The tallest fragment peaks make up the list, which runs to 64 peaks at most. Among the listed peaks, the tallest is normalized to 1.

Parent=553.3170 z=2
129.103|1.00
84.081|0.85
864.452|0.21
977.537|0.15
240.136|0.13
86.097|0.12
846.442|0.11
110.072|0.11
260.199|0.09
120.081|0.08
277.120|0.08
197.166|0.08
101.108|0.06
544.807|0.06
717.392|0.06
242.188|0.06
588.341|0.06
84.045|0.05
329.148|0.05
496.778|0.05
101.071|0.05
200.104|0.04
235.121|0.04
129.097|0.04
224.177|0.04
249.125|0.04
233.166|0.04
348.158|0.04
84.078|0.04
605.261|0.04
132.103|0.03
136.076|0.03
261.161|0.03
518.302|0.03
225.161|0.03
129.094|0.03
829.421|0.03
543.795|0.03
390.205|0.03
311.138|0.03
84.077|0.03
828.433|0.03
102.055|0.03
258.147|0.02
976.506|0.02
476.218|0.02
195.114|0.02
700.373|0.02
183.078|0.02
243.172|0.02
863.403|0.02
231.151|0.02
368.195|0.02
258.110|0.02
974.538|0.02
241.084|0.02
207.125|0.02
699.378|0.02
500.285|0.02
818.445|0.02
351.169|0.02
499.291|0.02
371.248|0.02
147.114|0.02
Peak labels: 132.103 is y(1), 260.199 is y(2), 588.341 is y(5), 864.452 is y(7), 977.537 is y(8), 242.188 is b(2), 518.302 is b(4), 717.392 is b(6), 846.442 is b(7), 974.538 is b(8), 243.172 is y(2)-NH3, 499.291 is y(4)-H2O, 224.177 is b(2)-H2O, 225.161 is b(2)-NH3, 371.248 is b(3)-H2O, 700.373 is b(6)-NH3, 828.433 is b(7)-H2O, 829.421 is b(7)-NH3, 101.108 is a(1), 818.445 is a(7), 544.807 is precursor-NH3 2+, 311.138 is EAQ-H2O internal, 329.148 is EAQ internal, 348.158 is FEA internal, 390.205 is LFE internal, 476.218 is FEAQ internal, 84.045 is E-H2O immonium, 84.081 is K-NH3 immonium, 86.097 is L/I immonium, 101.071 is Q immonium, 102.055 is E immonium, 120.081 is F immonium
Proposed sequence: KLFEAQEKL [very strong, 99%]
Formula: C51H84N12O15; Calculated monoisotopic mass: 1104.6179 Da; Error: +1.4 ppm; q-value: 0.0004; Protein match: Cysteine--tRNA ligase, cytoplasmic (CARS1, P49589)

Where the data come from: Sample organism: Homo sapiens. Sample details: run type: fraction series; strain: SK-N-MC expressing HLA-A*02:01; material: cells; health: Ewing sarcoma; treatment: interferon gamma; dose: 100 IU/mL; time: 24 h; extract: HLA class I peptides (bb7.2 immunoprecipitation); fraction: 8. Peptides analyzed as is, no protease digest. The measurements used Orbitrap Fusion as the mass spectrometer and HCD for fragmentation.